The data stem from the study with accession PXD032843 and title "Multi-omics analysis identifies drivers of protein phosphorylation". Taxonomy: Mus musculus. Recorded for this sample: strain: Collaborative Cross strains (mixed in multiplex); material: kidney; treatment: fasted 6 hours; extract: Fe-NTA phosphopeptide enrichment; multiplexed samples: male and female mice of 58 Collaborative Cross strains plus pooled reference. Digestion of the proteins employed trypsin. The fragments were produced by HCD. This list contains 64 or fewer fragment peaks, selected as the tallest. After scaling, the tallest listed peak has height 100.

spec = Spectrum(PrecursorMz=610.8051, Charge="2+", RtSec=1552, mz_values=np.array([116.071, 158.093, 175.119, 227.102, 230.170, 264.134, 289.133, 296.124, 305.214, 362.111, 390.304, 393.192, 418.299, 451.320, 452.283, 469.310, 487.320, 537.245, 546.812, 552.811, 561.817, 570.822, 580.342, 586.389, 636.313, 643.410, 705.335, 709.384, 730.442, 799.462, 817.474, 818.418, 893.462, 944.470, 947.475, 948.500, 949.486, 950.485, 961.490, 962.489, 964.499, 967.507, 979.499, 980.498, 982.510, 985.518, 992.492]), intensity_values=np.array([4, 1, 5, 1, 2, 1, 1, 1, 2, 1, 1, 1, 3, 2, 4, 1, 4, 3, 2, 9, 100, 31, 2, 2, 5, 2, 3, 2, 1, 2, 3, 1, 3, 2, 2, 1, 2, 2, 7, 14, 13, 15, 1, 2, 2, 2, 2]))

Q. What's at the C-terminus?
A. That is arginine (R).

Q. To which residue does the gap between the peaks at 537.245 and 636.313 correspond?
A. Observed difference: 99.068. Matching residue: valine (V). Residue mass: 99.068.

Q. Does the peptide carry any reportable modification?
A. Affirmative: a TMTpro tag on the N-terminus and phosphorylation on S2.

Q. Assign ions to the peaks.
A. 158.093 = y1-NH3+; 175.119 = y1+; 289.133 = y2-NH3+; 305.214 = intact tag; 390.304 = a1+; 393.192 = y3+; 418.299 = b1+; 487.320 = b2-H3PO4+; 537.245 = y5+; 561.817 = p-H3PO4++; 586.389 = b3-H3PO4+; 636.313 = y6+; 643.410 = b4-H3PO4+; 705.335 = y7-H3PO4+; 730.442 = b5-H3PO4+; 817.474 = b6-H3PO4+

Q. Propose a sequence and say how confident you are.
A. (tmtpro)-LS(ph)VGSSMR
Confidence in the match: secure, 99%